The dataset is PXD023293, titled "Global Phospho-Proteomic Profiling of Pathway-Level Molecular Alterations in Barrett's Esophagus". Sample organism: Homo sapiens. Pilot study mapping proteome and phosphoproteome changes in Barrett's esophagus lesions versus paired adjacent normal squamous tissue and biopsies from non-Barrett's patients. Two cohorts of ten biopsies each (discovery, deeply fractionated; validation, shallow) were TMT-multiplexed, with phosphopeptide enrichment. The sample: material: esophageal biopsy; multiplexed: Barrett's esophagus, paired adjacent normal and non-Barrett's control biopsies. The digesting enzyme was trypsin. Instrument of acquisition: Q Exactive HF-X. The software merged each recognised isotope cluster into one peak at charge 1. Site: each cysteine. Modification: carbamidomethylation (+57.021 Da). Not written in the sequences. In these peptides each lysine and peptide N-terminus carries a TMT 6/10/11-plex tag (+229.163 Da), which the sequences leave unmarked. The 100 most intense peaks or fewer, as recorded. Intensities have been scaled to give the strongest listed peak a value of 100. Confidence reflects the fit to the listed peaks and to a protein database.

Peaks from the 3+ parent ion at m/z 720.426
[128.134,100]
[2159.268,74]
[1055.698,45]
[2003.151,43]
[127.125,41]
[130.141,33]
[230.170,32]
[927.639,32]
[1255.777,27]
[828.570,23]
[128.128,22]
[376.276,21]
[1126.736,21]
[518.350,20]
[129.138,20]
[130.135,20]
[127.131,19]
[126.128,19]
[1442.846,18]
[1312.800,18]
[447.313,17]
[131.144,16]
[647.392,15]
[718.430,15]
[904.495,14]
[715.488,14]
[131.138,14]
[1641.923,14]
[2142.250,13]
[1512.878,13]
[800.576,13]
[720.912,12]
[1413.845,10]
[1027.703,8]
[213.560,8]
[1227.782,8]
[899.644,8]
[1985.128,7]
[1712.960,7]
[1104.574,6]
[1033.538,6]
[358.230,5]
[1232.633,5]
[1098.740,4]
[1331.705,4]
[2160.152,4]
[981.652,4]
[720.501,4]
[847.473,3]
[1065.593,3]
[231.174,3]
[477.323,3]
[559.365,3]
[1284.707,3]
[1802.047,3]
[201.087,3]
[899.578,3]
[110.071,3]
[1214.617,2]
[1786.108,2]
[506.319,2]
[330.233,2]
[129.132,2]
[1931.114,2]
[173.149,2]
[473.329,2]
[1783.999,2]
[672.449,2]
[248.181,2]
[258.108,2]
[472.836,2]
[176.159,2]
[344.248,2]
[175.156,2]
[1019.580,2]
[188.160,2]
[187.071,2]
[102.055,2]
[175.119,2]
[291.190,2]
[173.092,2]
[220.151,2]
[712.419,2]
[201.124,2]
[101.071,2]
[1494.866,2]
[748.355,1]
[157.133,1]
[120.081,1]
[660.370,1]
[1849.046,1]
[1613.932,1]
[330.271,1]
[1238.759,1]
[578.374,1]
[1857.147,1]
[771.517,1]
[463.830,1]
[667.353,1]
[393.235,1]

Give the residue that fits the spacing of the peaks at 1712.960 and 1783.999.
A residue mass of 71.037, that of alanine (A), matches the observed gap of 71.039.

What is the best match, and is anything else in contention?
* QKIVQAEGEAEAAK (confidence 99%)

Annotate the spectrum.
immonium Q (101.07), immonium E (102.06), tag reporter (126.13), tag reporter (127.13), tag reporter (127.13), tag reporter (128.13), tag reporter (128.13), tag reporter (129.13), tag reporter (129.14), tag reporter (130.14), tag reporter (130.14), tag reporter (131.14), tag reporter (131.14), int. AE-CO (173.09), int. EG (187.07), int. AE (201.09), whole tag (230.17), whole tag+i (231.17), int. AEG (258.11), a1 (330.23), b1 (358.23), y1 (376.28), y2 (447.31), y3 (518.35), y4 (647.39), b9-H2O²⁺ (712.42), b2 (715.49), y5 (718.43), a3 (800.58), b3 (828.57), y6 (847.47), a4 (899.64), y7 (904.50), b4 (927.64), a5 (1027.70), y8 (1033.54), b5 (1055.70), a6 (1098.74), y9 (1104.57), b6 (1126.74), y10-H2O (1214.62), a7 (1227.78), y10 (1232.63), b7-NH3 (1238.76), b7 (1255.78), b8 (1312.80), y11 (1331.71), b10-H2O (1494.87), b10 (1512.88), a11 (1613.93), b11 (1641.92), b12 (1712.96), b13 (1784.00), y13 (1802.05), precursor (2159.27)

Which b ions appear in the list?
b1, b2, b3, b4, b5, b6, b7, b8, b10, b11, b12 and b13.

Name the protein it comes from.
Prohibitin-2 (PHB2, Q99623), residues 223 to 236.